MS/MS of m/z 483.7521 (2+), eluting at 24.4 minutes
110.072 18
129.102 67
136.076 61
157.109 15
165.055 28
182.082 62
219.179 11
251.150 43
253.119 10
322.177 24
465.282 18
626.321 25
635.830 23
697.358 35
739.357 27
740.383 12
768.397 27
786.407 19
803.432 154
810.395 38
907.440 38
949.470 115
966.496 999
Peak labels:
182.08 y1
253.12 y2
739.36 y7
810.40 y8
322.18 b6 2+
626.32 b6-NH3
697.36 b7-NH3
768.40 b8-NH3
966.50 parent
136.08 imm Y
Putative peptide: RAMGARAAY (confident)
PTMs: none
Calculated mass: 965.4865 Da
Error: +3.2 ppm
Cleavages seen: 5 of 8
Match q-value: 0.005
Protein match: NADH dehydrogenase [ubiquinone] flavoprotein 1, mitochondrial (NDUFV1, P49821)
Organism: Homo sapiens
Neutral mass: 965.490 Da

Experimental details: organism=Homo sapiens. Sample conditions: extract: MHC class I immunoprecipitated peptides. The peptides were analyzed without enzymatic digestion. Analysis was carried out on orbitrap.